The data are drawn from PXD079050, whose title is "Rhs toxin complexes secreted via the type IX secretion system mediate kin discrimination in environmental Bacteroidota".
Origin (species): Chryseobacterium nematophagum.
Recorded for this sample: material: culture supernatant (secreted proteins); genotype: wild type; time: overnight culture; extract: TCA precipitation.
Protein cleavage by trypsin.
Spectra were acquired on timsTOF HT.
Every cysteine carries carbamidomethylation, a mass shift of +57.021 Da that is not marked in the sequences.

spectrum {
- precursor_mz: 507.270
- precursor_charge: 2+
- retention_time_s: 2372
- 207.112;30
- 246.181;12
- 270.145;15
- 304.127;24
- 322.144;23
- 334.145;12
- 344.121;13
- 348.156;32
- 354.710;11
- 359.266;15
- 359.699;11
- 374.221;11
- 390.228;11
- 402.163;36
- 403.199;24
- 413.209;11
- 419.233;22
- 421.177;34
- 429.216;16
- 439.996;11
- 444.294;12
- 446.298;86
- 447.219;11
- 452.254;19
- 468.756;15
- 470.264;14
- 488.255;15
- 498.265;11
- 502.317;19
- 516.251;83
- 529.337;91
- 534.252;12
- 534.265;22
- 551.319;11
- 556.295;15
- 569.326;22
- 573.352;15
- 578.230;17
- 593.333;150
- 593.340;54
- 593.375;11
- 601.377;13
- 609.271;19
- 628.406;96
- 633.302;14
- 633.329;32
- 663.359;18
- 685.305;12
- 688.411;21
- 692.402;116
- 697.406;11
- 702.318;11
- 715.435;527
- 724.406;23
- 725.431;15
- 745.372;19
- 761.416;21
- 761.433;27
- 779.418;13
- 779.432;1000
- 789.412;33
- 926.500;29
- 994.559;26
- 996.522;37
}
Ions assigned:
246.181 → y2 +VK
359.266 → y3 +L
446.298 → y4 +S
593.333 → y5 +M[Oxidation]
692.402 → y6 +V
779.432 → y7 +S
926.500 → y8 +F
529.337 → y5-CH4SO
628.406 → y6-CH4SO
715.435 → y7-CH4SO
761.416 → y7-H2O
304.127 → b3-H2O
403.199 → b4-H2O
207.112 → a2
498.265 → precursor-H2O(2+)
334.145 → int. SVM[Oxidation]
348.156 → int. M[Oxidation]SL
421.177 → int. SVM[Oxidation]S
Call: SFSVM[Oxidation]SLVK
Est. probability: 99%
Competing matches: nothing close
Theoretical neutral mass: 1012.5263 Da | Explained intensity: 72% | Cleavages seen: 7 of 8 | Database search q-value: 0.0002 | Order not fixed by the main ion series: V8-K9